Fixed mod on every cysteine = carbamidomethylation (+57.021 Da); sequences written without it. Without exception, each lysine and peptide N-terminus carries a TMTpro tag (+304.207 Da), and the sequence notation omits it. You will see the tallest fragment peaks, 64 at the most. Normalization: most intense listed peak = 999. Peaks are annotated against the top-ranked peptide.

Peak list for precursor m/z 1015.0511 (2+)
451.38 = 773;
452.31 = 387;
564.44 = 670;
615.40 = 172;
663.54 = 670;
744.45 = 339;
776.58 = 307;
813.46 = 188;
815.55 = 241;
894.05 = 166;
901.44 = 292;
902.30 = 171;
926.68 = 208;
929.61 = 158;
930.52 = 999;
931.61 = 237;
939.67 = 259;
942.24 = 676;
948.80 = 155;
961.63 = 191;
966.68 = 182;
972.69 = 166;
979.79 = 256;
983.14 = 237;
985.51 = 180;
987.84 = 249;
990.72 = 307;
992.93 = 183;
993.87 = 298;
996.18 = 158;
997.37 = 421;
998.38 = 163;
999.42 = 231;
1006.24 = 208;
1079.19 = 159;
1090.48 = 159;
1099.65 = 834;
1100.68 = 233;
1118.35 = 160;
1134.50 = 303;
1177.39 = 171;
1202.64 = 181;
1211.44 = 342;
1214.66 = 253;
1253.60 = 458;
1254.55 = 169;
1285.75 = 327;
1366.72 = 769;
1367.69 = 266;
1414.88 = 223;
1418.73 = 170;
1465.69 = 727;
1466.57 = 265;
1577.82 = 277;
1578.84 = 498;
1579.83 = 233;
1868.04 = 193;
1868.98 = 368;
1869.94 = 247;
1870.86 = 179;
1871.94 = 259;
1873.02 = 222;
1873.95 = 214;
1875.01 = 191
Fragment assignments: [(451.38, "y1 +K"), (564.44, "y2 +L"), (663.54, "y3 +V"), (776.58, "y4 +I"), (939.67, "y5 +Y"), (1099.65, "y6 +C"), (1214.66, "y7 +D"), (1285.75, "y8 +A"), (1414.88, "y9 +E"), (1577.82, "y10 +Y"), (615.40, "b2 +FY"), (744.45, "b3 +E"), (815.55, "b4 +A"), (930.52, "b5 +D"), (1090.48, "b6 +C"), (1253.60, "b7 +Y"), (1366.72, "b8 +I"), (1465.69, "b9 +V"), (1578.84, "b10 +L"), (1006.24, "prec-18^2"), (931.61, "b5 13C"), (1100.68, "y6 13C"), (1254.55, "b7 13C"), (1367.69, "b8 13C"), (1466.57, "b9 13C"), (1579.83, "b10 13C")]
Shortlist:
* FYEADCYIVLK	almost certain
Modifications: only the fixed ones
Theoretical neutral mass: 2028.0887 Da
Mass error: -0.5 ppm
Intensity explained: 54%
Bonds covered: 10 of 10
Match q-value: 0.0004
Protein match: Protein flightless-1 homolog (Flii, Q5RKI5)
Position in protein: 522-532
Species: Rattus norvegicus
Precursor neutral mass: 2028.088 Da
Order not fixed by the main ion series: none

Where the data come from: This sample is of Rattus norvegicus origin. Conditions of this sample: material: neurointermediate lobe of pituitary; strain: Sprague Dawley; fraction: 10. Peptides were generated by digestion with trypsin. Recorded with CID fragmentation (instrument: Orbitrap Fusion Lumos). Expect fragment mass errors of up to 0.5 m/z.